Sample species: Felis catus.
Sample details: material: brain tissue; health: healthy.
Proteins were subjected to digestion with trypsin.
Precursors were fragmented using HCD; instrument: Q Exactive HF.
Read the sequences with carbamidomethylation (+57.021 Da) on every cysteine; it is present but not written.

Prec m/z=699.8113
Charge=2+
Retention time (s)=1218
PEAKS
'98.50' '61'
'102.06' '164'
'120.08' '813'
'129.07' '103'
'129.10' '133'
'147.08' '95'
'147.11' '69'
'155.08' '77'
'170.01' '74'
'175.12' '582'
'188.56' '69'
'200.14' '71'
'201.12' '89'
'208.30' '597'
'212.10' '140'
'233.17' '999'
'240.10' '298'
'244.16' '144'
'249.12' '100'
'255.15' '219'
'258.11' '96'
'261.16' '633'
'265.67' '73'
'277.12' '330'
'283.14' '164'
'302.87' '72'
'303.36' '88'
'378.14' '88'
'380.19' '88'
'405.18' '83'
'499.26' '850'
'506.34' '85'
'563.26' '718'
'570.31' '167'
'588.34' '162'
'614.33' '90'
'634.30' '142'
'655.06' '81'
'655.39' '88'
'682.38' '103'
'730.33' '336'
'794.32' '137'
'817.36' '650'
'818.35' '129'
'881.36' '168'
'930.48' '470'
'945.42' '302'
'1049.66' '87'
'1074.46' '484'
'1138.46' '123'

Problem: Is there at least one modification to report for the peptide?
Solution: Yes - oxidation on M11.

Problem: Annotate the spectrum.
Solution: {"y1": 175.12, "y5": 563.26, "y6": 634.30, "y7": 794.32, "y8": 881.36, "y10": 1138.46, "b2": 261.16, "y5-64": 499.26, "y7-64": 730.33, "y8-64": 817.36, "y9-64": 945.42, "y10-64": 1074.46, "b7-18": 818.35, "a2": 233.17, "internal FEQ": 405.18, "immonium E": 102.06, "immonium F": 120.08}

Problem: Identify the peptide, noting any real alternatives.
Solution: IFEQSCAPGSM(ox)R
Match confidence: 0.99